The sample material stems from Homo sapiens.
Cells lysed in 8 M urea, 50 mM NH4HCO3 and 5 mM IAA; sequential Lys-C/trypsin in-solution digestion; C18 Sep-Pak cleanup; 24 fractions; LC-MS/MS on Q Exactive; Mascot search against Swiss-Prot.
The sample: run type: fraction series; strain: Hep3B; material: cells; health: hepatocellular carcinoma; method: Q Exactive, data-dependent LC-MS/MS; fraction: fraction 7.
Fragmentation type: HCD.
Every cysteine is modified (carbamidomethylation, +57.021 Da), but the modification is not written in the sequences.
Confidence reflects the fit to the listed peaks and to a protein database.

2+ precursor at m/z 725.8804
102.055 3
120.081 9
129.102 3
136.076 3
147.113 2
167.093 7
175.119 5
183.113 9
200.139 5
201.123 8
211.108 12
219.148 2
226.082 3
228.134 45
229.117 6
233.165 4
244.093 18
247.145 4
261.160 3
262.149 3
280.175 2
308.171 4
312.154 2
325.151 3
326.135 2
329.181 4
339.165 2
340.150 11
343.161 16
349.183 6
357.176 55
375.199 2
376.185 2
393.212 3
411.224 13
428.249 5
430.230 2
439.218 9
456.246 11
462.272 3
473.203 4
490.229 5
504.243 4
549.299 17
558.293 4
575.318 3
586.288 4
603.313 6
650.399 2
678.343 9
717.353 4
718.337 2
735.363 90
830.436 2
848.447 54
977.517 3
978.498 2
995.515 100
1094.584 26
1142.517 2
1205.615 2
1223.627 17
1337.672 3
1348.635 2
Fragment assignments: 102.055 imm(E) | 120.081 imm(F) | 175.119 y1 | 183.113 SL-H2O internal | 200.139 a2 | 201.123 SL internal | 211.108 b2-NH3 | 219.148 VF-CO internal | 226.082 NE-H2O internal | 228.134 b2 | 229.117 EV internal | 233.165 FI-CO internal | 244.093 NE internal | 247.145 VF internal | 261.160 FI internal | 262.149 y2 | 325.151 NEV-H2O internal | 329.181 a3 | 339.165 b3-H2O | 340.150 b3-NH3 | 343.161 NEV internal | 349.183 y3 | 357.176 b3 | 376.185 EVF internal | 428.249 a4 | 439.218 b4-NH3 | 456.246 b4 | 490.229 NEVF internal | 549.299 y5 | 575.318 a5 | 586.288 b5-NH3 | 603.313 b5 | 678.343 y6 | 717.353 y7-H2O | 718.337 y7-NH3 | 735.363 y7 | 830.436 y8-H2O | 848.447 y8 | 978.498 y9-NH3 | 995.515 y9 | 1094.584 y10 | 1205.615 y11-H2O | 1223.627 y11 | 1337.672 y12
ID: LNEVFIGESLSSR
Confidence in the match: confident
Theoretical neutral mass: 1449.7464 Da | Measured neutral mass: 1449.746 Da | Residues whose order the peaks leave open: S9-L10